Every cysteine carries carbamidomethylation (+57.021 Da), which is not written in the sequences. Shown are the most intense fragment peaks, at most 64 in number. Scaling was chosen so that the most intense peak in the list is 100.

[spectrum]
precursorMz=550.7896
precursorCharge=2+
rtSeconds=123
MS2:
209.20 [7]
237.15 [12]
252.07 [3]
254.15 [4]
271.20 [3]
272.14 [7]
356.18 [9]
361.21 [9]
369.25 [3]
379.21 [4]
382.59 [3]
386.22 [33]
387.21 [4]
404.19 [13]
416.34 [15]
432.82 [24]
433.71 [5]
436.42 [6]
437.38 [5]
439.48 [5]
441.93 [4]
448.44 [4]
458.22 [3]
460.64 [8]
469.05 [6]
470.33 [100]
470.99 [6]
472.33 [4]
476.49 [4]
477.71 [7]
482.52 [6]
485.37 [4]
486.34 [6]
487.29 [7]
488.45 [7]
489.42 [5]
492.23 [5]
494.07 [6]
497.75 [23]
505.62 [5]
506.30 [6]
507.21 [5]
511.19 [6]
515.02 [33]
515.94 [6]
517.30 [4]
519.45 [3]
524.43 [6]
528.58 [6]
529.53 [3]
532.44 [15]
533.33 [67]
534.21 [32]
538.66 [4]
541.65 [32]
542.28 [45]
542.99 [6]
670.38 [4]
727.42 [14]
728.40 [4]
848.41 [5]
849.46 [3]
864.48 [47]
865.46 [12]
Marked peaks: 670.38 -> y7 | 727.42 -> y8 | 864.48 -> y9 | 432.82 -> y9(2+) | 237.15 -> b2 | 356.18 -> b3-H2O | 470.33 -> b5-H2O | 209.20 -> a2 | 542.28 -> parent-H2O(2+) | 728.40 -> y8 isotope | 865.46 -> y9 isotope
Match: HVHGGGGPRVQ 99%
Mods: none; Molecular formula: C46H73N19O13; Calculated monoisotopic mass: 1099.5635 Da; Precursor mass error: +1.0 ppm; Intensity explained: 37%; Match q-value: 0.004; Protein: Basement membrane-specific heparan sulfate proteoglycan core protein (HSPG2, P98160); Residues: 1949-1959; Species: Homo sapiens; Measured neutral mass: 1099.565 Da; Specificity: one end was not made by the enzyme; Order not fixed by the main ion series: H1-V2, G5-Q11

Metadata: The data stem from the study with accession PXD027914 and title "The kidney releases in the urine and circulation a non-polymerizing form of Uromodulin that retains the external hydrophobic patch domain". The sample was prepared from Homo sapiens. Sample conditions: method: Orbitrap Fusion Lumos, chymotrypsin digest, CID. Proteins were proteolysed with chymotrypsin. Fragmentation mode: CID. Fragments were measured at unit resolution, so match them within 0.5 m/z.